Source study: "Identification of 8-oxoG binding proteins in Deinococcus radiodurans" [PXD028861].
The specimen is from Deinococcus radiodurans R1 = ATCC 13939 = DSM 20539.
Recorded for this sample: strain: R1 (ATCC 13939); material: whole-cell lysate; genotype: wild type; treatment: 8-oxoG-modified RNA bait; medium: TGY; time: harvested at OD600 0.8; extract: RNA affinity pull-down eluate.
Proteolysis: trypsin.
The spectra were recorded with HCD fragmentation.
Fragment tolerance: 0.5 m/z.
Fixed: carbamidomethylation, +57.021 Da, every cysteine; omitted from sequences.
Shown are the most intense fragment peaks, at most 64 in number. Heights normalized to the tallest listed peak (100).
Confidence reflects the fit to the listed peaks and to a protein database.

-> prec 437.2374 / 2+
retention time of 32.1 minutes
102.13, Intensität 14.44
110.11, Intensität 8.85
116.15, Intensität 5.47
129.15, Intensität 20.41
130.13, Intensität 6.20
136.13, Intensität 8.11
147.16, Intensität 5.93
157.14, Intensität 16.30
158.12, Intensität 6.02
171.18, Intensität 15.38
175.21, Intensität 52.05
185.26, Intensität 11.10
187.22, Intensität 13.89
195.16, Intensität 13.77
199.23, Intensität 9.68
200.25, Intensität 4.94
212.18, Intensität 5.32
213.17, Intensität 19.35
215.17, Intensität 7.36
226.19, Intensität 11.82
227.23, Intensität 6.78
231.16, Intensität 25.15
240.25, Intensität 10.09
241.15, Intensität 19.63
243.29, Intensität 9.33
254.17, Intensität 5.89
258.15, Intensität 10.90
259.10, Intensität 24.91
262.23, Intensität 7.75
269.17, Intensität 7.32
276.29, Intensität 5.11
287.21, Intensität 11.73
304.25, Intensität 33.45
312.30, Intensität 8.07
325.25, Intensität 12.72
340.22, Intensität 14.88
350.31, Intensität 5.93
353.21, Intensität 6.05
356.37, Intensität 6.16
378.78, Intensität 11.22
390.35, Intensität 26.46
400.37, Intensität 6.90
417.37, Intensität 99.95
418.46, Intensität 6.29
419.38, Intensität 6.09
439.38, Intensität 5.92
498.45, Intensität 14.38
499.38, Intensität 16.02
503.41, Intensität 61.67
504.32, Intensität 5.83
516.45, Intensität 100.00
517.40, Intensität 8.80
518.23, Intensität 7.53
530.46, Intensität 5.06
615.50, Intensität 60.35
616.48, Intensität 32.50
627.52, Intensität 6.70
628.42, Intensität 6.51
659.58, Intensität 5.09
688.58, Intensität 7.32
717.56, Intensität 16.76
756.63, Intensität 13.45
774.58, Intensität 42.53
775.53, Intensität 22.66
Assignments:
175.21	y1
304.25	y2
417.37	y3
516.45	y4
615.50	y5
259.10	b2
157.14	y1-H2O
287.21	y2-NH3
400.37	y3-NH3
499.38	y4-NH3
241.15	b2-H2O
340.22	b3-H2O
439.38	b4-H2O
102.13	a1
231.16	a2
418.46	y3 M+1
517.40	y4 M+1
616.48	y5 M+1
Plausible peptides:
- EEVVIER - 99%
Modified residues: none
Chemical formula: C37H64N10O14
Error: -0.1 ppm
Intensity explained: 51%
Bonds covered: 5 of 6
Order taken from the database: none